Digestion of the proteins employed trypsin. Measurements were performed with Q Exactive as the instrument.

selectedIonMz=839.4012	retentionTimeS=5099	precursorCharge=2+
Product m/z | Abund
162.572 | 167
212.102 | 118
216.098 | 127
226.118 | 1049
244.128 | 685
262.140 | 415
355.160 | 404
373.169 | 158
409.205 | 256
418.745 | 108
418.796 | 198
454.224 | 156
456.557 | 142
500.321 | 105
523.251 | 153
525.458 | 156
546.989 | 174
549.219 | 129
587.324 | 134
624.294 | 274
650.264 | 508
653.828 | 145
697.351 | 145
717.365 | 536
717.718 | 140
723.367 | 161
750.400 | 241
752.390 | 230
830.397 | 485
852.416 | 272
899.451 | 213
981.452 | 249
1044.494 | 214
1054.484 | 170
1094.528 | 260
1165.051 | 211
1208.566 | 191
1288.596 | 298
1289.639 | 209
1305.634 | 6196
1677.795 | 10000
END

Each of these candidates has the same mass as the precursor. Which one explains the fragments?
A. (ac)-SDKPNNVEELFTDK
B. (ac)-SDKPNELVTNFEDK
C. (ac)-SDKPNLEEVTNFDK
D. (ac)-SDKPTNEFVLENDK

Candidate C, (ac)-SDKPNLEEVTNFDK.

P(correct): 0.99
Assigned peaks: 212.10 = int(PN); 216.10 = int(TN); 244.13 = y2-18; 262.14 = y2; 355.16 = b3-18; 373.17 = b3; 409.21 = y3; 523.25 = y4; 624.29 = y5; 697.35 = b6; 717.37 = y12^2+; 723.37 = y6; 830.40 = precursor-18^2+; 852.42 = y7; 981.45 = y8; 1094.53 = y9; 1208.57 = y10; 1288.60 = y11-17; 1305.63 = y11; 1677.80 = precursor